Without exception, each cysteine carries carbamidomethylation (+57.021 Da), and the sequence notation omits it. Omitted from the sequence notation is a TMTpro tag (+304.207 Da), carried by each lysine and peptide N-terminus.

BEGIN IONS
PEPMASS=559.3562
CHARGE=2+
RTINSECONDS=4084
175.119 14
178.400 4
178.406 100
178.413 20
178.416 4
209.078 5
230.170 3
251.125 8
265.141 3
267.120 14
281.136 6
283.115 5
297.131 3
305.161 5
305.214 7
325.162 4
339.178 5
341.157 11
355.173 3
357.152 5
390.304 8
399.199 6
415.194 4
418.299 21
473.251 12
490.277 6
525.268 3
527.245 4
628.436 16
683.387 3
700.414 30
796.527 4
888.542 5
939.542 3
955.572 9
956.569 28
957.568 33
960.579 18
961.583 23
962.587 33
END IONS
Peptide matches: {"LPLPAFR": "95%"}
Elemental formula: C48[13C]7H89N11[15N]2O11
Calculated monoisotopic mass: 1116.6980 Da
Precursor error: -0.1 ppm
Bond coverage: 4 of 6
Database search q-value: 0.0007
Protein match: Rab-like protein 6 (RABL6, Q3YEC7)
Location: 614-620
Species: Homo sapiens
Ions assigned: y1 (175.119), y4 (490.277), y6 (700.414), b1 (418.299), b3 (628.436), b5 (796.527), y2-NH3 (305.161), y4-NH3 (473.251), y6-NH3 (683.387), a1 (390.304), tag ion (305.214)

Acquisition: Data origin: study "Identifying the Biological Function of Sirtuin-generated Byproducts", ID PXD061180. The sample originates from Homo sapiens. Sample conditions: strain: HCT116; material: cell lysate; extract: soluble fraction after 48-58 °C heat gradient; multiplexed treatments: water control, O-acetyl-ADP-ribose, ADP-ribose, nicotinamide, NAD, AMP (1 mM each). Proteolysis: trypsin. Tandem mass spectra were obtained on Orbitrap Fusion Lumos by means of HCD fragmentation.